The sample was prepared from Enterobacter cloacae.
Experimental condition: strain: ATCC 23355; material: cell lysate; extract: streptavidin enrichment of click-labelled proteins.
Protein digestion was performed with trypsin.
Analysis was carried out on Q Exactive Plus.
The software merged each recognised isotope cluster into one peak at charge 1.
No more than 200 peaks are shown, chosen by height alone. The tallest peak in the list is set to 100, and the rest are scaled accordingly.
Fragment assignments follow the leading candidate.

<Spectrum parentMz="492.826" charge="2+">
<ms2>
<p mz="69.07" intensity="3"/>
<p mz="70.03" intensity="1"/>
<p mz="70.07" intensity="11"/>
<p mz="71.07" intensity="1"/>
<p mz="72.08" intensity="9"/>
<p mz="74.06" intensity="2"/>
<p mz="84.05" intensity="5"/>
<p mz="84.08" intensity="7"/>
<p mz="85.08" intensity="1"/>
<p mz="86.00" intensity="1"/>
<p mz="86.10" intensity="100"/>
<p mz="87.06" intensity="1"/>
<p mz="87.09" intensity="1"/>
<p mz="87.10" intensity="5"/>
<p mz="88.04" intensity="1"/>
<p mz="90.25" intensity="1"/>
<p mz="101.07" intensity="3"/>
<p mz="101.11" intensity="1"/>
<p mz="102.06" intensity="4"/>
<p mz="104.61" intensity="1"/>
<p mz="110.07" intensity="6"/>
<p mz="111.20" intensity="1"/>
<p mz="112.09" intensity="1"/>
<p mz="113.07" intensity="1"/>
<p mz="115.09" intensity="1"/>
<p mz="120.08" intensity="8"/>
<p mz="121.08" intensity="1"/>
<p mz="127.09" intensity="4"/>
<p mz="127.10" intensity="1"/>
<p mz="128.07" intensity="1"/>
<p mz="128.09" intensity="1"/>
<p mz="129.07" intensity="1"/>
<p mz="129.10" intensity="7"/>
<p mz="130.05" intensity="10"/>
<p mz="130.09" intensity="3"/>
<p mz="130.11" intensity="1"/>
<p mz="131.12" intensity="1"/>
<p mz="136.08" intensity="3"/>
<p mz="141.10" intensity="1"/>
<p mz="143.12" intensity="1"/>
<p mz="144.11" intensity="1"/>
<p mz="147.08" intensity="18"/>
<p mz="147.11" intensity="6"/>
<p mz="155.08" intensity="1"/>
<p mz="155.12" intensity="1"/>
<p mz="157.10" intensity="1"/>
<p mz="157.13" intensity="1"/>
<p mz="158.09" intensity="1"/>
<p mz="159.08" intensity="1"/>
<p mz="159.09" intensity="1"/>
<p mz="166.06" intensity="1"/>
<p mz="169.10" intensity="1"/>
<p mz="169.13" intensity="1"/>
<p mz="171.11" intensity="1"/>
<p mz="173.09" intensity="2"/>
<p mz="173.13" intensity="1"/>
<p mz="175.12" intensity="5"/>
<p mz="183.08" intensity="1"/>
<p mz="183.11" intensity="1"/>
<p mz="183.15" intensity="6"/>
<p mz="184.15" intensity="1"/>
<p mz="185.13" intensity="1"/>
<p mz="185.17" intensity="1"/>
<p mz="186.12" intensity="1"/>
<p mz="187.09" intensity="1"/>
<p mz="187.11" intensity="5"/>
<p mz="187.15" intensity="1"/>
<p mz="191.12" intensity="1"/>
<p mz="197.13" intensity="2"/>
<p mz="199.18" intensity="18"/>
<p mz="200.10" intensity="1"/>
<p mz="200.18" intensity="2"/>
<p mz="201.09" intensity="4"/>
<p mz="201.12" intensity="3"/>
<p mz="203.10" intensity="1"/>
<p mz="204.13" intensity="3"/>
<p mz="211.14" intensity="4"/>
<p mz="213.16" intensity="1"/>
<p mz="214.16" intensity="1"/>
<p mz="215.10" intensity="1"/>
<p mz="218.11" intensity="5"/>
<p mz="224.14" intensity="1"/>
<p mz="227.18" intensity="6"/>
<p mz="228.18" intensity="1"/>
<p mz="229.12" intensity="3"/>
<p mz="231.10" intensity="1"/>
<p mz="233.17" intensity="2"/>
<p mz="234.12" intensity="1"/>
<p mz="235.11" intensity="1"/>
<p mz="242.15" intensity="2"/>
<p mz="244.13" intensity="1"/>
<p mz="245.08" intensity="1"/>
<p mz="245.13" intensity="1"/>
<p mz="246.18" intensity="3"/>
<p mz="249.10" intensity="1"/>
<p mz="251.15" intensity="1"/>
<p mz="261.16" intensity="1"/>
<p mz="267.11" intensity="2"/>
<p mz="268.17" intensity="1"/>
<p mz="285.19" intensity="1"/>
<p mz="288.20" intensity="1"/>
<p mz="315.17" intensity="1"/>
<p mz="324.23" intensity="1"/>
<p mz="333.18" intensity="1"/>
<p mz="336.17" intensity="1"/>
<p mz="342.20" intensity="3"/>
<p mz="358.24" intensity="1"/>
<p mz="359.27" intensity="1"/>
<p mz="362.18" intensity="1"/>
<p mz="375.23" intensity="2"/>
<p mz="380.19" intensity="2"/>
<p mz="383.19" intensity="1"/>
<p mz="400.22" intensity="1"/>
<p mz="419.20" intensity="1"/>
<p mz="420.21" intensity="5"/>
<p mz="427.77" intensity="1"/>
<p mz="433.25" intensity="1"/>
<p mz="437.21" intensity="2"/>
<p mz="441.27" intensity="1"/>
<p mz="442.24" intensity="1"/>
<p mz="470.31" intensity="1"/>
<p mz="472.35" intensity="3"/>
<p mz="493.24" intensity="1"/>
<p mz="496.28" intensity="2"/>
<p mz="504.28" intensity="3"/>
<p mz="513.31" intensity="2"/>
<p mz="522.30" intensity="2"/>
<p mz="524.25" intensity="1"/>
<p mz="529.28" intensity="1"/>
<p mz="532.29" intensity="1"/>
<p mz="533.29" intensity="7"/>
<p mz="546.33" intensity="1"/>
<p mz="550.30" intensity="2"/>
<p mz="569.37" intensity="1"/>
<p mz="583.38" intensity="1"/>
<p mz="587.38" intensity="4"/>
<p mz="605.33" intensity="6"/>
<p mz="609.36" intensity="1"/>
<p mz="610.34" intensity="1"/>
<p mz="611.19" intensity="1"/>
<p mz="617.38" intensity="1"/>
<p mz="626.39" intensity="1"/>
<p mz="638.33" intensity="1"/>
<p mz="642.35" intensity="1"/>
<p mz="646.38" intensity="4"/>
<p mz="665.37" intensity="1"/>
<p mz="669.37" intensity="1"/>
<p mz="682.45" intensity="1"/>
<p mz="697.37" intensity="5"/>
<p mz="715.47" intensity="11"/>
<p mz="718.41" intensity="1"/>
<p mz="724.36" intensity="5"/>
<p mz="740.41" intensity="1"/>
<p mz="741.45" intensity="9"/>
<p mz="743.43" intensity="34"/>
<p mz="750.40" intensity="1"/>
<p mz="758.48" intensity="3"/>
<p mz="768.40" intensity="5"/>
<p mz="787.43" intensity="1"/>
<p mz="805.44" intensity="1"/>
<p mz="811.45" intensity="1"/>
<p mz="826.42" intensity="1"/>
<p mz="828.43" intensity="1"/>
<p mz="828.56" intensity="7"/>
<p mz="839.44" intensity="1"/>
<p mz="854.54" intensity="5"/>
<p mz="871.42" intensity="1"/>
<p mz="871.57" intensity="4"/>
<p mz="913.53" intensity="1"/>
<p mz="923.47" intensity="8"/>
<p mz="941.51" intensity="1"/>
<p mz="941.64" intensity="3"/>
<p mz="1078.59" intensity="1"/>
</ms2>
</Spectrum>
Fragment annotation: y1 at 147.11 | y2 at 246.18 | y3 at 359.27 | y4 at 472.35 | y5 at 587.38 | y6 at 758.48 | y7 at 871.57 | b2 at 227.18 | b4 at 513.31 | b5 at 626.39 | y1-18 at 129.10 | y1-17 at 130.09 | y5-18 at 569.37 | y6-17 at 741.45 | y7-17 at 854.54 | y7-17^2 at 427.77 | b4-17 at 496.28 | b5-17 at 609.36 | a2 at 199.18 | internal IV-28 at 185.17 | internal DI-28 at 201.12 | internal IV at 213.16 | internal DI at 229.12 | internal LK[Carbamyl] at 285.19 | internal DII at 342.20 | internal LK[Carbamyl]D at 400.22 | internal DIIV at 441.27 | V immonium at 72.08 | K-17 immonium at 84.08 | L/I immonium at 86.10 | D immonium at 88.04 | K immonium at 101.11 | K-17 immonium M+1 at 85.08 | L/I immonium M+1 at 87.10 | y1-18 M+1 at 130.11 | a2 M+1 at 200.18 | b2 M+1 at 228.18
Peptide: ILK[Carbamyl]DIIVK
P(correct): 75%
Other contenders: something else 25%
Neutral mass: 983.637 Da